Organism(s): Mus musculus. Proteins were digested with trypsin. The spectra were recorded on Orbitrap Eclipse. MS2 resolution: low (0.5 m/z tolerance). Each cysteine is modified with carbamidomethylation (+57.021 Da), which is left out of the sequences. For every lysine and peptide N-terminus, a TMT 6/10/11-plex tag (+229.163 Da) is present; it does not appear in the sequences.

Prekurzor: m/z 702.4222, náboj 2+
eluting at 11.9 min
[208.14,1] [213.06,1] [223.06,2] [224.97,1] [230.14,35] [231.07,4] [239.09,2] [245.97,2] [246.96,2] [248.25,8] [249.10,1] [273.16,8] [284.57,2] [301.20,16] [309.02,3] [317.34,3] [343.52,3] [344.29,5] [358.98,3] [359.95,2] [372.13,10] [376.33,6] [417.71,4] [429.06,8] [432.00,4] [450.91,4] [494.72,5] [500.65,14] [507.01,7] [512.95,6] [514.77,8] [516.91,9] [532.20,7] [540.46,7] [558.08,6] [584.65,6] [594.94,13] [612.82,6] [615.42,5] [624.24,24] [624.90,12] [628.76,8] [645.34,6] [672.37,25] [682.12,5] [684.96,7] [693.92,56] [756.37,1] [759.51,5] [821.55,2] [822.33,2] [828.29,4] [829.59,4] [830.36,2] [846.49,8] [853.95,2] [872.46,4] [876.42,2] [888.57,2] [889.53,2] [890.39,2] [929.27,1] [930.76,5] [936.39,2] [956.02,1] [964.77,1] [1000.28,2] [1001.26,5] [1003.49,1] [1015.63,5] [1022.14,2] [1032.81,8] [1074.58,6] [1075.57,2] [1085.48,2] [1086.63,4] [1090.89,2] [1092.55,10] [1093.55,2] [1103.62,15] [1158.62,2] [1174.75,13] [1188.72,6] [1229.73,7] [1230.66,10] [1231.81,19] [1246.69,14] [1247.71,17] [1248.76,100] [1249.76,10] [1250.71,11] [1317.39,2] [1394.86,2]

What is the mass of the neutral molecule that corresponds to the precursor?
Computed: 1402.830 Da. Method: (m/z − 1.00728) × 2.

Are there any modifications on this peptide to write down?
No reportable modification.

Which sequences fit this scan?
AAGESNLKR
Confidence in the match: 99%

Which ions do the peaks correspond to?
273.16 is a1, 301.20 is b1, 344.29 is a2, 372.13 is b2, 516.91 is y7^2+, 532.20 is y2, 759.51 is y4, 846.49 is y5, 872.46 is b7, 1015.63 is y7-NH3, 1086.63 is y8-NH3, 1103.62 is y8, 1229.73 is b8